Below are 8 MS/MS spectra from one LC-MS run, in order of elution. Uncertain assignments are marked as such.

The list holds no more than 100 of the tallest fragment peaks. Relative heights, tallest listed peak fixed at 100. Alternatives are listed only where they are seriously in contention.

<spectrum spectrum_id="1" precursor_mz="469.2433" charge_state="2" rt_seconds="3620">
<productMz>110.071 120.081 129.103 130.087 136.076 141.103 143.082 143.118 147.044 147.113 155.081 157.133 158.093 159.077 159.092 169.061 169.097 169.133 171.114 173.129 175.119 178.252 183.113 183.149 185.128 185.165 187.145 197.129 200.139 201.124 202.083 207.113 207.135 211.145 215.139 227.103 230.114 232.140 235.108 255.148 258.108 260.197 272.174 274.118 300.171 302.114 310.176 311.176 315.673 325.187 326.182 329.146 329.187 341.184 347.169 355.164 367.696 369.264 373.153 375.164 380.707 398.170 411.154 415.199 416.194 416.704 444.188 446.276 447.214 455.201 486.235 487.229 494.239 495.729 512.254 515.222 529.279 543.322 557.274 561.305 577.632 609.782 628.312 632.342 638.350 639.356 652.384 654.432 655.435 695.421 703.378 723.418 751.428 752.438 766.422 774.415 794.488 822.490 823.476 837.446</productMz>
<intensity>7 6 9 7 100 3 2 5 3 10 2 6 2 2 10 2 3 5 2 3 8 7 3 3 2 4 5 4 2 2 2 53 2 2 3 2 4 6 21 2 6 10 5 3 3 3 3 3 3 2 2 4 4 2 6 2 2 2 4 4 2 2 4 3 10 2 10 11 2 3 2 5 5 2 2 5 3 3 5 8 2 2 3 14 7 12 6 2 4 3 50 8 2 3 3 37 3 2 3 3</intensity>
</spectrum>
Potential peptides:
- YAAADWLK (0.99)
Bond coverage: 7 of 7
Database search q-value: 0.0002
From protein: Octanoyltransferase LipM (lipM, Q2RH52)
Stretches of unproven order: none
Fragment matches: 129.103 -> y1-H2O | 130.087 -> y1-NH3 | 136.076 -> Y immonium | 143.082 -> int(AA) | 147.113 -> y1 | 159.092 -> W immonium | 207.113 -> a2 | 235.108 -> b2 | 258.108 -> int(AAD) | 260.197 -> y2 | 272.174 -> int(WL-CO) | 274.118 -> int(DW-CO) | 300.171 -> int(WL) | 302.114 -> int(DW) | 329.146 -> int(AAAD) | 373.153 -> int(ADW) | 415.199 -> int(DWL) | 444.188 -> int(AADW) | 446.276 -> y3 | 486.235 -> int(ADWL) | 561.305 -> y4 | 632.342 -> y5 | 703.378 -> y6 | 774.415 -> y7

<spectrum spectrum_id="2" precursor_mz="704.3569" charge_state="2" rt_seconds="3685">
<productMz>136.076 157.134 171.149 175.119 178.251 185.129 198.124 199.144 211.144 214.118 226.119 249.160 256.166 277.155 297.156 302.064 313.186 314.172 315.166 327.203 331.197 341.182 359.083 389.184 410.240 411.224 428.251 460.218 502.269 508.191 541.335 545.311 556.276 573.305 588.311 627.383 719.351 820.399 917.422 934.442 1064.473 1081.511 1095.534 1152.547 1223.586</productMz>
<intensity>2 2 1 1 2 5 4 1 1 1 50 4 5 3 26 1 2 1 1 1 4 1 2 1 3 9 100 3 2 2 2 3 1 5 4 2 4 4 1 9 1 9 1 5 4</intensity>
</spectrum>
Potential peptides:
- LAAAFNTMGENLR (0.99)
Bond coverage: 8 of 12
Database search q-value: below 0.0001
Stretches of unproven order: L1-A2, G9-L12
Fragment matches: 157.134 -> a2 | 175.119 -> y1 | 185.129 -> b2 | 256.166 -> b3 | 327.203 -> b4 | 588.311 -> b6 | 719.351 -> y6 | 820.399 -> b8 | 917.422 -> y8-NH3 | 934.442 -> y8 | 1064.473 -> y9-NH3 | 1081.511 -> y9 | 1152.547 -> y10 | 1223.586 -> y11

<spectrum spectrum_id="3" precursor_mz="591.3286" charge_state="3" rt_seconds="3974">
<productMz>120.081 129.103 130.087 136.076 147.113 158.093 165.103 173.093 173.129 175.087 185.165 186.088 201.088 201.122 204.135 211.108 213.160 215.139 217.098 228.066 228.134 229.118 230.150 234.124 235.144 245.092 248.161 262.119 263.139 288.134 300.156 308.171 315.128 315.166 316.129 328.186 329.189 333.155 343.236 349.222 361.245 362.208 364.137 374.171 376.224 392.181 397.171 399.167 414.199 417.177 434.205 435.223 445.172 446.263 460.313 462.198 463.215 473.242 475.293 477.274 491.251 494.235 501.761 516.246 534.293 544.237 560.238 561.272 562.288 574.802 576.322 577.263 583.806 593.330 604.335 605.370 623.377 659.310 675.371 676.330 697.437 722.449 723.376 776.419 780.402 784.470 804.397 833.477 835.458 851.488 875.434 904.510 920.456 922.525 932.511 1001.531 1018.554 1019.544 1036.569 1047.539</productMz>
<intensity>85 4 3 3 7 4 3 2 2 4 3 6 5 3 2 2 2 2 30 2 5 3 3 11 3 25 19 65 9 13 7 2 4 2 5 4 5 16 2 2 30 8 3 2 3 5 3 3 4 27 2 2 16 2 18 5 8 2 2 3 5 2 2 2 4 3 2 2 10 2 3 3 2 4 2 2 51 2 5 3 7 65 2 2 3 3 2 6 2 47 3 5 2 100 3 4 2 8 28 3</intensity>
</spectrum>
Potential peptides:
- DLHQPGGVALSPAIQLR (0.50)
- AVEVTERVRQEIGASK (0.05)
Fragment matches (best match): 158.093 -> y1-NH3 | 201.122 -> a2 | 211.108 -> b2-H2O | 229.118 -> b2 | 349.222 -> y6++ | 494.235 -> b4 | 697.437 -> y6 | 784.470 -> y7 | 804.397 -> b8 | 875.434 -> b9
Probably co-isolated: FNAEVYVLTK (2+, m/z 592.32): 147.113 -> y1 | 248.161 -> y2 | 262.119 -> b2 | 333.155 -> b3 | 361.245 -> y3 | 460.313 -> y4 | 462.198 -> b4 | 623.377 -> y5 | 722.449 -> y6 | 851.488 -> y7 | 922.525 -> y8 | 1036.569 -> y9

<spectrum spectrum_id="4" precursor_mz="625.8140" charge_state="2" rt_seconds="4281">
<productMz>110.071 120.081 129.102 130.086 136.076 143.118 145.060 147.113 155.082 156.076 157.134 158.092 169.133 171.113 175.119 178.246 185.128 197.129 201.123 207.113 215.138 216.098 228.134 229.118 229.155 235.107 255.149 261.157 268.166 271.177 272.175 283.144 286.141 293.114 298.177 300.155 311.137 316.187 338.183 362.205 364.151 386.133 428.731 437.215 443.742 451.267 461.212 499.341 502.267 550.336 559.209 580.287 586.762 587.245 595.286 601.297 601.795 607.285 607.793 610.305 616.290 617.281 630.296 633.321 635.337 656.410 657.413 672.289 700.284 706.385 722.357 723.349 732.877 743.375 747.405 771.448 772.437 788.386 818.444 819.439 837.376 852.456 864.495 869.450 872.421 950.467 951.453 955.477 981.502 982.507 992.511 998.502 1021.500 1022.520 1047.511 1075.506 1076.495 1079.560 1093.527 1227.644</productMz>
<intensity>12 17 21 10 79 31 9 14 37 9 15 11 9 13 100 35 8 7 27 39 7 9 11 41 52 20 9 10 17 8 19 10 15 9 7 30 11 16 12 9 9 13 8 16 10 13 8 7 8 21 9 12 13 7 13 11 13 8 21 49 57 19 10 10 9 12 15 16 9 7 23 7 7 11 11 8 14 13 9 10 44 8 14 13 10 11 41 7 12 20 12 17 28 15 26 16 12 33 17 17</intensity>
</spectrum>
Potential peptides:
- WLYNLDSSPR (0.90)
Bond coverage: 4 of 9
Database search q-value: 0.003
Stretches of unproven order: W1-L2, N4-S8
Fragment matches: 136.076 -> Y immonium | 158.092 -> y1-NH3 | 175.119 -> y1 | 255.149 -> y2-NH3 | 272.175 -> y2 | 788.386 -> y7 | 951.453 -> y8 | 1047.511 -> y9-NH3 | 1076.495 -> b9

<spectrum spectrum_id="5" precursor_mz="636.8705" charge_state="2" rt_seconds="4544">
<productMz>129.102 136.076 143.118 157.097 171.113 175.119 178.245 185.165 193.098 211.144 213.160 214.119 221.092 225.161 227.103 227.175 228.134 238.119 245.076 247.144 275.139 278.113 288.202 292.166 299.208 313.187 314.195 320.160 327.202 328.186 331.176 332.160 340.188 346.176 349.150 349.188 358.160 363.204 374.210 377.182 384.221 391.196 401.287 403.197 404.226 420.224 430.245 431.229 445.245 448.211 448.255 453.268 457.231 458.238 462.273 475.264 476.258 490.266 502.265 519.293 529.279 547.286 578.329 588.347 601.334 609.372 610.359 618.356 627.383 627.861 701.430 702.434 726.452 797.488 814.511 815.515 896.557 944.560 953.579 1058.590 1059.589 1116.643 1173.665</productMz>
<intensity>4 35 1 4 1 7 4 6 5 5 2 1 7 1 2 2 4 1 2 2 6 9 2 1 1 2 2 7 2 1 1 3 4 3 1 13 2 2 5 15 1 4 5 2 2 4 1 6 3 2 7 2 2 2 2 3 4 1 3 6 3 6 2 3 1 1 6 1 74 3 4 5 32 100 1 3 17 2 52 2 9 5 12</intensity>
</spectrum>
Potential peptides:
- VGYGVAVPEIIR (0.99)
Bond coverage: 10 of 11
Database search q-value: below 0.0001
Stretches of unproven order: P8-E9
Fragment matches: 129.102 -> a2 | 136.076 -> Y immonium | 143.118 -> int(VA-CO) | 157.097 -> b2 | 171.113 -> int(VA) | 175.119 -> y1 | 193.098 -> int(GY-CO) | 221.092 -> int(GY) | 227.103 -> int(PE) | 227.175 -> int(II) | 228.134 -> int(GVA) | 278.113 -> int(GYG) | 288.202 -> y2 | 292.166 -> a3 | 320.160 -> b3 | 327.202 -> int(GVAV) | 340.188 -> int(PEI) | 349.188 -> a4 | 377.182 -> b4 | 391.196 -> int(YGVA) | 401.287 -> y3 | 453.268 -> int(PEII) | 458.238 -> b5-H2O | 519.293 -> a6 | 529.279 -> b6-H2O | 547.286 -> b6 | 578.329 -> y11-H2O++ | 609.372 -> y5-H2O | 610.359 -> y5-NH3 | 627.383 -> y5 | 627.861 -> prec-H2O++ | 726.452 -> y6 | 797.488 -> y7 | 896.557 -> y8 | 953.579 -> y9 | 1116.643 -> y10 | 1173.665 -> y11
Probably co-isolated: LVDEILLAGTAR (2+, m/z 635.87): 213.160 -> b2 | 328.186 -> b3 | 404.226 -> y4 | 457.231 -> b4 | 475.264 -> y5 | 588.347 -> y6 | 701.430 -> y7 | 814.511 -> y8 | 1058.590 -> y10

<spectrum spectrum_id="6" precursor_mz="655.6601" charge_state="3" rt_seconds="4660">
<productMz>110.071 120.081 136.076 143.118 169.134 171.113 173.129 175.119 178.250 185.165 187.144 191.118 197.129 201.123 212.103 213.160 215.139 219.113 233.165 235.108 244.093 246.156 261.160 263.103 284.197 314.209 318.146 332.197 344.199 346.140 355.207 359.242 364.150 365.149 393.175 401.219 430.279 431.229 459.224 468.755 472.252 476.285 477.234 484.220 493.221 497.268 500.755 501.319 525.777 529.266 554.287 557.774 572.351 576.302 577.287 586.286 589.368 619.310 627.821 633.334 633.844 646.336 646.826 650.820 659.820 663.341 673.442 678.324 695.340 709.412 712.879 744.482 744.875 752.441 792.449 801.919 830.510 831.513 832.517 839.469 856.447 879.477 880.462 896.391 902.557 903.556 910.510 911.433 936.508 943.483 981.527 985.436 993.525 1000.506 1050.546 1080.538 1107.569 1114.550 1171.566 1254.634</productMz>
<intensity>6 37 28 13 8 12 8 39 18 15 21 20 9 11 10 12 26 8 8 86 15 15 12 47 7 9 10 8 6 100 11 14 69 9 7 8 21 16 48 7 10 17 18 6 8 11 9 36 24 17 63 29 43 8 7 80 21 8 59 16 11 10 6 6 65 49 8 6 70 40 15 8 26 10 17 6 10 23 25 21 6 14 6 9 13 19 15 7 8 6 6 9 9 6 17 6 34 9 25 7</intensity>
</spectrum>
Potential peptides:
- DFTLVAFGGGGSM(ox)HAAALAR (0.99)
Bond coverage: 18 of 19
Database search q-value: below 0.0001
Stretches of unproven order: D1-F2
Fragment matches: 110.071 -> H immonium | 120.081 -> F immonium | 143.118 -> int(VA-CO) | 171.113 -> int(VA) | 175.119 -> y1 | 185.165 -> int(LV-CO) | 187.144 -> int(TL-CO) | 191.118 -> int(AF-CO) | 197.129 -> int(TL-H2O) | 213.160 -> int(LV) | 215.139 -> int(TL) | 219.113 -> int(AF) | 235.108 -> a2 | 246.156 -> y2 | 263.103 -> b2 | 284.197 -> int(LVA) | 314.209 -> int(TLV) | 346.140 -> b3-H2O | 355.207 -> y7++ | 359.242 -> y3 | 364.150 -> b3 | 430.279 -> y4 | 459.224 -> b4-H2O | 468.755 -> y10-CH4SO++ | 477.234 -> b4 | 497.268 -> y11-CH4SO++ | 500.755 -> y10++ | 501.319 -> y5 | 525.777 -> y12-CH4SO++ | 529.266 -> y11++ | 554.287 -> y13-CH4SO++ | 557.774 -> y12++ | 572.351 -> y6 | 576.302 -> b5 | 577.287 -> y13-H2O++ | 586.286 -> y13++ | 627.821 -> y14-CH4SO++ | 650.820 -> y14-H2O++ | 659.820 -> y14++ | 663.341 -> y15-CH4SO++ | 695.340 -> y15++ | 709.412 -> y7 | 712.879 -> y16-CH4SO++ | 744.875 -> y16++ | 792.449 -> y8-CH4SO | 856.447 -> y8 | 879.477 -> y9-CH4SO | 936.508 -> y10-CH4SO | 943.483 -> y9 | 993.525 -> y11-CH4SO | 1000.506 -> y10 | 1050.546 -> y12-CH4SO | 1107.569 -> y13-CH4SO | 1114.550 -> y12 | 1171.566 -> y13 | 1254.634 -> y14-CH4SO
Probably co-isolated: EQYHDLQAAASYITTVR (3+, m/z 656.00): 476.285 -> y4 | 589.368 -> y5 | 839.469 -> y7 | 985.436 -> b8

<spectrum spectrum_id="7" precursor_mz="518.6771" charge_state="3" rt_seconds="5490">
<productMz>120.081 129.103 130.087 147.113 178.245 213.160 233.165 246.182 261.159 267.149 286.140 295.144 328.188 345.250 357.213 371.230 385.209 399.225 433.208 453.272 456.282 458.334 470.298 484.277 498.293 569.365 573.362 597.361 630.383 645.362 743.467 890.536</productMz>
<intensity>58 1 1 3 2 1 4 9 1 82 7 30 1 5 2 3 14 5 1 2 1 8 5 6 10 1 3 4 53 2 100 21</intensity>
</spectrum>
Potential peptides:
- LPILLHGPVGALLIK (0.60)
Fragment matches: 129.103 -> y1-H2O | 130.087 -> y1-NH3 | 147.113 -> y1
Probably co-isolated: FFIGDLVVK (2+, m/z 519.31): 246.182 -> y2 | 295.144 -> b2 | 345.250 -> y3 | 458.334 -> y4 | 573.362 -> y5 | 630.383 -> y6 | 743.467 -> y7 | 890.536 -> y8

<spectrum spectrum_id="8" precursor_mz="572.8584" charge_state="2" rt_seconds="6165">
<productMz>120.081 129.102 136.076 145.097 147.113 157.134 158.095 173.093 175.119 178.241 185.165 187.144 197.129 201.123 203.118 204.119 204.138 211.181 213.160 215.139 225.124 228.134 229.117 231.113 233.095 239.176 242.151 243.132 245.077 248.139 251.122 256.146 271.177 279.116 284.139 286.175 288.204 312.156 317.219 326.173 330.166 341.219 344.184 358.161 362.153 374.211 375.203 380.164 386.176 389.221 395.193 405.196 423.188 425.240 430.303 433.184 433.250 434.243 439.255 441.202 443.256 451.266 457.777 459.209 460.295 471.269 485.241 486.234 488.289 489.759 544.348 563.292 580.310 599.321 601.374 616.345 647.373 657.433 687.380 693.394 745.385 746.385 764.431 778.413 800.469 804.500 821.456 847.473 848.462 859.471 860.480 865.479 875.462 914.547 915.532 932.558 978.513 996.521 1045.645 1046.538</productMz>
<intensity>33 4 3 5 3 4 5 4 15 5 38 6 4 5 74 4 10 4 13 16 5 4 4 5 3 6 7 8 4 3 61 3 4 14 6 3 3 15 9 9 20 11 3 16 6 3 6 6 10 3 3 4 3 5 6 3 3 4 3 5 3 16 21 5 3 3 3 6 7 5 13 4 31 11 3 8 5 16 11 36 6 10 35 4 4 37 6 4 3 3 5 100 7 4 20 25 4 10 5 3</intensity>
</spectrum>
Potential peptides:
- VLQFLNLLGK (0.99)
Bond coverage: 8 of 9
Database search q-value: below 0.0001
Stretches of unproven order: L8-G9
Fragment matches: 120.081 -> F immonium | 129.102 -> y1-H2O | 147.113 -> y1 | 185.165 -> a2 | 213.160 -> b2 | 317.219 -> y3 | 341.219 -> b3 | 375.203 -> int(FLN) | 389.221 -> int(LQF) | 430.303 -> y4 | 460.295 -> a4 | 488.289 -> b4 | 544.348 -> y5 | 601.374 -> b5 | 657.433 -> y6 | 804.500 -> y7 | 915.532 -> y8-NH3 | 932.558 -> y8 | 1045.645 -> y9

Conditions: Source species: Moorella thermoacetica ATCC 39073. Conditions of this sample: strain: ATCC 39073. Proteins were digested with trypsin. Peptides were fragmented with HCD and the spectra were recorded on Orbitrap Fusion Lumos.